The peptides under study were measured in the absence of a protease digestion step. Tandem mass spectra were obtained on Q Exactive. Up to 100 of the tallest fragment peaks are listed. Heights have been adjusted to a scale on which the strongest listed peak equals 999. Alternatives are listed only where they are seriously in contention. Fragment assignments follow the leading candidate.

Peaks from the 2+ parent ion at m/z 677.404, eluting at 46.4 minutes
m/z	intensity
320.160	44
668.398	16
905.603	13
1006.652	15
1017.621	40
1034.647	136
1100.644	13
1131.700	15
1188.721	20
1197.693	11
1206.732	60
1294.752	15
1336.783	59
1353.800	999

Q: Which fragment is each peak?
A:
y(3): 320.160
p-H2O 2+: 668.398
b(8): 905.603
a(9): 1006.652
b(9)-NH3: 1017.621
b(9): 1034.647
y(10): 1100.644
b(10): 1131.700
b(11): 1188.721
y(11): 1197.693
p: 1353.800

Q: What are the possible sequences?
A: RPRILIVGEPGF
Chance of being right: 99%